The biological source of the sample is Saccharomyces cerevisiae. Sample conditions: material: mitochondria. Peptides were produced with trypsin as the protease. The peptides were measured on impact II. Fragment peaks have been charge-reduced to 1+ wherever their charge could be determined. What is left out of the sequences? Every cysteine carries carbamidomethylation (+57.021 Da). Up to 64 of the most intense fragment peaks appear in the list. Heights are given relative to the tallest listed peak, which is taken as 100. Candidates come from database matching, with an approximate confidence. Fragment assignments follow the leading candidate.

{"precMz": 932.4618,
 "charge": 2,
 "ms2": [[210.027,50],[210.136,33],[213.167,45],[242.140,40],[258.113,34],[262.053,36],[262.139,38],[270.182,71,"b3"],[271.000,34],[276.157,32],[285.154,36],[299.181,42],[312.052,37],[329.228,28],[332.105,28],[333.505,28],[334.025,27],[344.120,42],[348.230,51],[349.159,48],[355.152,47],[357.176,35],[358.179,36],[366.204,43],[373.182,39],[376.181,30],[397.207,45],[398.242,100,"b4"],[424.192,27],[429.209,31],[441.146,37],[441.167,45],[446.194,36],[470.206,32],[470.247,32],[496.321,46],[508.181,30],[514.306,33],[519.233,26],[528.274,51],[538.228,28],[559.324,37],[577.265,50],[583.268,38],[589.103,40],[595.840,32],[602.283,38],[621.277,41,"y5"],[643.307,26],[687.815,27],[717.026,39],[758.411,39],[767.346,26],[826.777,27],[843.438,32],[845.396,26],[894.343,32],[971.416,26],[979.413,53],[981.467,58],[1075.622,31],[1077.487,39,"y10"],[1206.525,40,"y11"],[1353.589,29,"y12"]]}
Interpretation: VIGQLFEVGGGWCGQTR (highly likely, 90%)
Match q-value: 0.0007
Neutral mass: 1862.909 Da
Order taken from the database: V1-G3, V8-W12, C13-R17